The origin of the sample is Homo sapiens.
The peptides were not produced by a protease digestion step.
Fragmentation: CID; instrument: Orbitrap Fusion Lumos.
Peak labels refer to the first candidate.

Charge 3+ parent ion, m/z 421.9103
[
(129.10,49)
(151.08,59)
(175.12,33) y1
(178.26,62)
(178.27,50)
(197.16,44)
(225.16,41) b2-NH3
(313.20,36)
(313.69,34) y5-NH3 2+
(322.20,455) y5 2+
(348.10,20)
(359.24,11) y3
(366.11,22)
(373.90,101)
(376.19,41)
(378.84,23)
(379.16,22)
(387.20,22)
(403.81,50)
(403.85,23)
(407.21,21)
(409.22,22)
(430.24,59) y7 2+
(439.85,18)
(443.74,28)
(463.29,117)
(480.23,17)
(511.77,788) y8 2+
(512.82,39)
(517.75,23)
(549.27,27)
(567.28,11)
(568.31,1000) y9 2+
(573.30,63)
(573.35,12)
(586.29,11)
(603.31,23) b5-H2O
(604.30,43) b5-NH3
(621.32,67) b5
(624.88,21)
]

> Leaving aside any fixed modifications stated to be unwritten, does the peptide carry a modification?
None to report.

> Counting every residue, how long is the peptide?
Length: 10 residues.

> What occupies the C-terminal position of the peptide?
Arginine [R].

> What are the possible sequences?
KLYSEQRAIR, probability 0.99

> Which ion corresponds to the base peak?
The signal at m/z 568.31 corresponds to y9 2+, namely the last 9 residues (LYSEQRAIR), charge 2+.

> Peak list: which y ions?
y1, y3, y5, y7, y8 and y9.

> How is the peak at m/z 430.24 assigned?
m/z 430.24 is labelled y7 2+, which refers to the last 7 residues (SEQRAIR), charge 2+.